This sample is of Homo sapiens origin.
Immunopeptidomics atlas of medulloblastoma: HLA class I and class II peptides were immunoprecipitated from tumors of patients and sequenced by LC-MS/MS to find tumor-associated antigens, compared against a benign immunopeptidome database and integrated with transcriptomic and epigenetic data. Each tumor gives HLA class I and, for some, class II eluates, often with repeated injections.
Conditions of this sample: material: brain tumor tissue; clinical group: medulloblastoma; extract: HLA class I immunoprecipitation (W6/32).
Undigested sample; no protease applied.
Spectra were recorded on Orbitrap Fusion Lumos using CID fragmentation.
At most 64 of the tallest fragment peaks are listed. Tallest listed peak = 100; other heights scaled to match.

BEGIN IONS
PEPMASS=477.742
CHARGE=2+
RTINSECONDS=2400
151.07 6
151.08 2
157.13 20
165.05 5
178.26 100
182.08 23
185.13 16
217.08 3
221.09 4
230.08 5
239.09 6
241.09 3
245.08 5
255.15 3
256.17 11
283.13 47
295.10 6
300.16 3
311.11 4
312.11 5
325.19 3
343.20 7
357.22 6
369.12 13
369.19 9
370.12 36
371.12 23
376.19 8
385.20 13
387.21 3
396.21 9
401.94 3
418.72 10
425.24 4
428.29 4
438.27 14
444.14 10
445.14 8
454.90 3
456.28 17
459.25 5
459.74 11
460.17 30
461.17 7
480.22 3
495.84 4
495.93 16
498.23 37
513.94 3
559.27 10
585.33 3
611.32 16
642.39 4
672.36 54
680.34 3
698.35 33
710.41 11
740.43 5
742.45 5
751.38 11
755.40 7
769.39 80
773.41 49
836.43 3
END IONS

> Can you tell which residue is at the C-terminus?
Residue: tyrosine (Y).

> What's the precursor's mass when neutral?
953.469 Da. Working: subtract the proton mass 1.00728 from the m/z, then multiply by 2.

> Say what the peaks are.
182.08 = y1 | 283.13 = y2 | 396.21 = y3 | 710.41 = y6 | 245.08 = b2 | 559.27 = b5 | 672.36 = b6 | 773.41 = b7 | 387.21 = b7²⁺ | 755.40 = b7-H2O | 217.08 = a2 | 428.29 = internal-KSVI

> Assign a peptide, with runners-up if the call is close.
DEKSVITY, probability 98%
Apparently also in the isolation window: ALASLENHV (2+, m/z 477.26): 185.13 = b2 | 255.15 = y2 | 256.17 = b3 | 343.20 = b4 | 369.19 = y3 | 456.28 = b5 | 498.23 = y4 | 585.33 = b6 | 611.32 = y5 | 698.35 = y6 | 769.39 = y7 | 836.43 = b8